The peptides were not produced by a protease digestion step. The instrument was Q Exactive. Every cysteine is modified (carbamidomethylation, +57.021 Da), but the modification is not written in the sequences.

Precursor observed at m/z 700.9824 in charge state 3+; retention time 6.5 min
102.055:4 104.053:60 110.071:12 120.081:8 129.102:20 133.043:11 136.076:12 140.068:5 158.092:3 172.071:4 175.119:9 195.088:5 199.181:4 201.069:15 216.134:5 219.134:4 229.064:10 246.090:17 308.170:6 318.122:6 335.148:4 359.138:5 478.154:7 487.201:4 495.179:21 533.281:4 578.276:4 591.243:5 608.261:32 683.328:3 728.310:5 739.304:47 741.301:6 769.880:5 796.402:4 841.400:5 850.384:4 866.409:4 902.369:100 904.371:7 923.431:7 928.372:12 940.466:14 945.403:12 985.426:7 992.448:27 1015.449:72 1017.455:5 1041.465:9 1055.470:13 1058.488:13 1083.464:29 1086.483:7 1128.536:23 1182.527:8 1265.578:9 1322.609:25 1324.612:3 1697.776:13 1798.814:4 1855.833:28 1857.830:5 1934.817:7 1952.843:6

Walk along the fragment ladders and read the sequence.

With a charge of 3+, the precursor at m/z 700.9824 amounts to 2099.925 Da as a neutral molecule.

y fragments, read from the C-terminus, starting with one water and one proton (19.018):
y1 175.119: +156.101 = R
y2 335.148: +160.029 = C(+57.02)
y3 495.179: +160.031 = C(+57.02)
y4 608.261: +113.082 = L/I
y5 739.304: +131.043 = M
y6 902.369: +163.065 = Y
y7 1015.449: +113.080 = L/I
y8 1128.536: +113.087 = L/I
y9 1265.578: +137.042 = H
y10 1322.609: +57.031 = G
y? 1697.776: +375.167 = a gap (residues unknown)
y? 1798.814: +101.038 = T
y? 1855.833: +57.019 = G
From the final y ion to the whole peptide (MH+): 245.10 = a gap consistent with M + N

The b ions, taken from the N-terminus, build up from a proton (1.007):
b2 246.090: +245.083 = a gap consistent with M + N
b? 1086.483: +840.393 = a gap (residues unknown)

Sequence with mass gaps: [gap 245.083]GT[gap 375.167]GHLLYMLCCR. L stands for leucine or isoleucine, which have the same mass.

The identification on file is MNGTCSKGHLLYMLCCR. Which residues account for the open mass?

245.083 = MN (calculated 245.083)
375.167 = C[Carbamidomethyl]SK (calculated 375.158)
Whole peptide: calculated 2099.920 Da, measured 2099.925.

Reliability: 99%
Annotated peaks:
104.053: imm. M
110.071: imm. H
133.043: imm. C(cam)
136.076: imm. Y
158.092: y1-NH3
172.071: int. NG
175.119: y1
195.088: int. GH
216.134: int. SK
229.064: b2-NH3
246.090: b2
308.170: int. GHL
318.122: y2-NH3
335.148: y2
478.154: y3-NH3
487.201: b9^2
495.179: y3
591.243: y4-NH3
608.261: y4
739.304: y5
902.369: y6
1015.449: y7
1058.488: a10
1086.483: b10
1128.536: y8
1182.527: b11-NH3
1265.578: y9
1322.609: y10
1697.776: y13
1798.814: y14
1855.833: y15
1952.843: y16-NH3